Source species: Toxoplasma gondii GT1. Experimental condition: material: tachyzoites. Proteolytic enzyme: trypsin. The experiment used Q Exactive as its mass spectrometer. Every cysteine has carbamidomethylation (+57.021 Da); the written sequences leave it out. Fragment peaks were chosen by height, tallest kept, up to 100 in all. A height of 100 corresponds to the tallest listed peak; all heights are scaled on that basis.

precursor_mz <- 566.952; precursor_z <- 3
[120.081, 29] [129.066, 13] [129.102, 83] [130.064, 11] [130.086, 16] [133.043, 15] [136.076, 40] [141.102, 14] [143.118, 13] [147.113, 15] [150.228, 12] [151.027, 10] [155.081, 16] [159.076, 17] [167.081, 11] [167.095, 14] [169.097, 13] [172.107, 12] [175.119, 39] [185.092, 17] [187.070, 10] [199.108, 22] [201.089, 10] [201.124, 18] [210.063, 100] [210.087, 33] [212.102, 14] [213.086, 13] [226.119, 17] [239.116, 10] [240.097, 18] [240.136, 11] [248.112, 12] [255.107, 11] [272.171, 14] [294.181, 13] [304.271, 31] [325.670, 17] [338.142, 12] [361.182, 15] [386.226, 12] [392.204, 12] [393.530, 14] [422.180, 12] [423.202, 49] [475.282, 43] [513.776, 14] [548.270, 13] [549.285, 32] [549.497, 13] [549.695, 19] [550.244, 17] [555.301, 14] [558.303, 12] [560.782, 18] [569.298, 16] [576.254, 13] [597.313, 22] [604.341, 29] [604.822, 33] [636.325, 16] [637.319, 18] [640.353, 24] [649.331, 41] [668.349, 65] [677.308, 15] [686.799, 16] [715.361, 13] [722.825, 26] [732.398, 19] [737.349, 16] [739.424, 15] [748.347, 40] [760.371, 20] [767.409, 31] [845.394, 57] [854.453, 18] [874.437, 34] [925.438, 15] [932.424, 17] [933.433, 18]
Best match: RQAGPSAVSPAEANSEK
Chance of being right: 0.99
Not ruled out: n/a
Mods: none; Theoretical neutral mass: 1697.8333 Da; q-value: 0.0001; Source protein: DNA primase, large subunit (TGGT1_297840, S7UKT0); Residues the ladder does not order: R1-S6, N14-E16
Fragment ions:
m/z 129.102: y1-H2O
m/z 130.086: y1-NH3
m/z 147.113: y1
m/z 226.119: int(AGP)
m/z 239.116: y4^2
m/z 325.670: b7-H2O^2
m/z 423.202: y8^2
m/z 548.270: y5
m/z 597.313: b6
m/z 640.353: a7
m/z 668.349: b7
m/z 677.308: y6
m/z 739.424: a8
m/z 748.347: y7
m/z 767.409: b8
m/z 845.394: y8
m/z 854.453: b9
m/z 932.424: y9
m/z 933.433: y9 isotope